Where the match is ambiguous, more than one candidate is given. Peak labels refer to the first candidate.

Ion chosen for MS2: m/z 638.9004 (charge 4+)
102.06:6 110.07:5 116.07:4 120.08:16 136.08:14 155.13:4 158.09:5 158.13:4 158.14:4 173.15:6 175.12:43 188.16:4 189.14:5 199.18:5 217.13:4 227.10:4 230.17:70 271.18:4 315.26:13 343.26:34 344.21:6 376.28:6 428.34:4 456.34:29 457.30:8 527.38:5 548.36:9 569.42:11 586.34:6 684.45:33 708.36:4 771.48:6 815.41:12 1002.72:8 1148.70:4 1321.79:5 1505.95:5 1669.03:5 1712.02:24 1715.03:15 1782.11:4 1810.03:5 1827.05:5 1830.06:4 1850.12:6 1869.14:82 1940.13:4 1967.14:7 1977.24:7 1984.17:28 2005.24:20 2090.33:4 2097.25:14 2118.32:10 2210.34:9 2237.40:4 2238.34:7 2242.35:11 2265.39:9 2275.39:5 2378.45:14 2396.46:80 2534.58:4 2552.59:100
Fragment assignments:
102.06	immonium E
120.08	immonium F
136.08	immonium Y
158.09	y(1)-NH3
175.12	y(1)
230.17	tag ion
271.18	y(2)-NH3
315.26	a(1)
343.26	b(1)
428.34	a(2)
456.34	b(2)
548.36	y(4)
569.42	b(3)
684.45	b(4)
771.48	b(5)
1148.70	y(7)
1505.95	y(8)
1669.03	y(9)
1782.11	y(10)
1869.14	y(11)
1967.14	y(12)-NH3
1977.24	a(11)
1984.17	y(12)
2005.24	b(11)
2090.33	a(12)
2097.25	y(13)
2118.32	b(12)
2210.34	y(14)
2237.40	a(13)
2265.39	b(13)
2552.59	p
Proposed sequence: (+229.16)-LIIN(+0.98)SLYK(+229.16)NK(+229.16)EIFLR
Probability: 99%
Monoisotopic mass: 2551.5710 Da
Share of listed intensity explained: 67%
Bond coverage: 12 of 14
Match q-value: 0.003
Source protein: Endoplasmin (HSP90B1, P14625)
Location: 88-102
Measured neutral mass: 2551.572 Da

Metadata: The sample under study is from Homo sapiens. Experimental condition: strain: iPSC line with NKX2-1 GFP and SFTPC tdTomato reporters; material: iPSC-derived alveolar epithelial type 2 cells; genotype: doxycycline-inducible KRAS G12D in AAVS1; extract: whole proteome; tmt mix: doxycycline vs vehicle. The protease used was trypsin. Spectra were acquired on Q Exactive HF-X. Fragment m/z values are singly charged equivalents where a charge could be assigned, and as recorded otherwise.